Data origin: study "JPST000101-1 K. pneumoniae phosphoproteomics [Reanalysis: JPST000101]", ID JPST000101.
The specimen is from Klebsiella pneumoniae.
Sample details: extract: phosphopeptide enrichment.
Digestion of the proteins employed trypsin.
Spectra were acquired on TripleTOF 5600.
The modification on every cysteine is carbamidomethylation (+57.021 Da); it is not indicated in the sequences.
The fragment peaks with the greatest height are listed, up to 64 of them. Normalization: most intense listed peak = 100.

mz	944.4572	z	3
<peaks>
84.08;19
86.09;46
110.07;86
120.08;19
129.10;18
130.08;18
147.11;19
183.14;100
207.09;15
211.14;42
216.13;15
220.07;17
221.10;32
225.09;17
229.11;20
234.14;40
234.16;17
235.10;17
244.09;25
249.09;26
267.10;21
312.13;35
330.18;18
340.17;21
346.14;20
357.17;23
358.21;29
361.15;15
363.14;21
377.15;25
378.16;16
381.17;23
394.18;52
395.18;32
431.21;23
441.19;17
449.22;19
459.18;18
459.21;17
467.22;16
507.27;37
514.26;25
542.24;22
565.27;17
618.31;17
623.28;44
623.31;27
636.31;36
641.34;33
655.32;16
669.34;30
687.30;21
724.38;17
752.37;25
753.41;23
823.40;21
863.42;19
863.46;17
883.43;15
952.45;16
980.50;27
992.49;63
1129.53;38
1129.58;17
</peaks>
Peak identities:
- 394.18: y3
- 507.27: y4
- 636.31: y5
- 863.42: y7
- 992.49: y8
- 1129.53: y9
- 565.27: y9++
- 358.21: b3
- 669.34: b6
- 377.15: y3-NH3
- 514.26: b5-H2O
- 752.37: b7-CH4SO
- 980.50: b9-CH4SO
- 641.34: a6
- 459.21: internal LSEE
- 86.09: imm. L/I
Interpretation: PLFSSHM(ox)IDLSEESLHENIEICSK - 0.75